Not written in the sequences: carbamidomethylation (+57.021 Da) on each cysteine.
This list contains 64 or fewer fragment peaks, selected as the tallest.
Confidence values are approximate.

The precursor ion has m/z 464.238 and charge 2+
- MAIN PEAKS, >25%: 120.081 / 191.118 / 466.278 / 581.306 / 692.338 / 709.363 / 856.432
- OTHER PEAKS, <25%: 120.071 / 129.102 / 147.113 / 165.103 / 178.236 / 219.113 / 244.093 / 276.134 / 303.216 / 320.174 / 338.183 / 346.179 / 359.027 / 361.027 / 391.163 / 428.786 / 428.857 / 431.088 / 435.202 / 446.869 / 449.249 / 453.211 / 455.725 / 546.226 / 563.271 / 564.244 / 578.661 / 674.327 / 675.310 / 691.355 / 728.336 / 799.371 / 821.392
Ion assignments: 147.113 y1 | 303.216 y2 | 466.278 y3 | 581.306 y4 | 709.363 y5 | 856.432 y6 | 219.113 b2 | 129.102 y1-H2O | 449.249 y3-NH3 | 691.355 y5-H2O | 692.338 y5-NH3 | 346.179 y5-H2O++ | 191.118 a2 | 455.725 p-NH3++ | 244.093 int QD | 276.134 int FQ | 320.174 int YR | 391.163 int FQD | 435.202 int DYR | 120.081 immonium F
Candidates, best first:
1. AFQDYRK 99%
Modified residues: none
Matched intensity: 80%
Cleavages seen: 6 of 6
Order taken from the database: none

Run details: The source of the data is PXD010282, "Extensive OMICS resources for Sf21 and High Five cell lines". Species listed for the study: Spodoptera frugiperda and Trichoplusia ni. Recorded for this sample: strain: High Five; material: cells; extract: tryptic peptides, high pH reversed-phase prefractionated; method: MaxQuant Andromeda peak list, HCD FTMS. Peptides were produced with trypsin as the protease. These are deconvoluted peaks, so an ion of higher charge, the precursor included, can appear at its 1+ m/z.